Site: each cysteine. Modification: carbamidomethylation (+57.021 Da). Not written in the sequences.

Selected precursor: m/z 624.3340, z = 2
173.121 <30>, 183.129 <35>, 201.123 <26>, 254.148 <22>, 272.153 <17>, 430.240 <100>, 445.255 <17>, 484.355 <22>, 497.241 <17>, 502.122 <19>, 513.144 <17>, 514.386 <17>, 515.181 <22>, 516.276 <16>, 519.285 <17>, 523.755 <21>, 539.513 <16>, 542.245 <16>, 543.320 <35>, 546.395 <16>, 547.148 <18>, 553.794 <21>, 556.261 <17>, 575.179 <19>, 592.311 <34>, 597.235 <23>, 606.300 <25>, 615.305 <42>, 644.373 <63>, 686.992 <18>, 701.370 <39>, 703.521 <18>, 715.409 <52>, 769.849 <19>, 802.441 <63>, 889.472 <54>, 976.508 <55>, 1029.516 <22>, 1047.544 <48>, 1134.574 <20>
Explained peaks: 430.240 -> y4, 543.320 -> y5, 644.373 -> y6, 715.409 -> y7, 802.441 -> y8, 889.472 -> y9, 976.508 -> y10, 1047.544 -> y11, 1134.574 -> y12, 201.123 -> b2, 254.148 -> b3-H2O
Match: LSASSSATLPTGR, 99%
Mods: none
Intensity explained: 46%
Backbone bonds with an ion: 9 of 12
Residues whose order the peaks leave open: P10-R13

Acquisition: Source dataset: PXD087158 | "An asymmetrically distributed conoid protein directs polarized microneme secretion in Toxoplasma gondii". The sample was taken from Toxoplasma gondii ME49. Sample conditions: extract: streptavidin enrichment of biotinylated proteins, in-gel tryptic digest. Proteins were proteolysed with trypsin.